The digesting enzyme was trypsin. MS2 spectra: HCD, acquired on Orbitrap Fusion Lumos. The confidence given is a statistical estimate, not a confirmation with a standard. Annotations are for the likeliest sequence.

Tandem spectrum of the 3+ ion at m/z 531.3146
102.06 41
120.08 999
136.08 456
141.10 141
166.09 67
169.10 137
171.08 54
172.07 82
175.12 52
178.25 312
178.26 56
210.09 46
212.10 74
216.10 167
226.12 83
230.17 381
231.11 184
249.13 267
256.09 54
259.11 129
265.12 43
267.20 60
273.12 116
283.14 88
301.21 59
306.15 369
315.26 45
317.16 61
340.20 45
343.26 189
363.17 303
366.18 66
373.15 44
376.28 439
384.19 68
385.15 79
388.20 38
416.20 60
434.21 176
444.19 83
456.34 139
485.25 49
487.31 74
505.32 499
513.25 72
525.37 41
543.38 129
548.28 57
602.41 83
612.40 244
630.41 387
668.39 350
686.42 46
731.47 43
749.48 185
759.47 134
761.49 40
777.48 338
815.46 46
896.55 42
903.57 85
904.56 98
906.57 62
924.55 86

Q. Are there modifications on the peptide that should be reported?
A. Yes, specifically a TMT 6/10/11-plex tag on the N-terminus and a TMT 6/10/11-plex tag on K9.

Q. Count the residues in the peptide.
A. Residues: 9.

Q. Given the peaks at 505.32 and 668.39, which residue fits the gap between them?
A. gap=163.07; residue=tyrosine (Y); residue mass=163.06

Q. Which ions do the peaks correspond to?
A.
imm(F) 120.08
y2 505.32
imm(Y) 136.08
y1 376.28
b4 630.41
intact tag 230.17
y3 668.39
b5 777.48
b4-H2O 612.40
b1 343.26
a5 749.48
b2 456.34
b5-H2O 759.47
b3 543.38
b6 924.55
a4 602.41
y2-H2O 487.31
y4 815.46
a1 315.26
a6 896.55
imm(E) 102.06
b3-H2O 525.37

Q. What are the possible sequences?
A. (+229.16)-LISSFFYEK(+229.16)
Confidence: firm, 99%
Other contenders: none close

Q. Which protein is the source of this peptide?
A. protein-glutamate O-methyltransferase (Dhaf_4203, B8FTW8), residues 252 to 260.

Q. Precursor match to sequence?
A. Since the calculated m/z is 531.3094, the error works out to +9.8 ppm.

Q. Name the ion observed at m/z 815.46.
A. At m/z 815.46 the ion is y4, which denotes the last 4 residues (FYEK), charge 1+.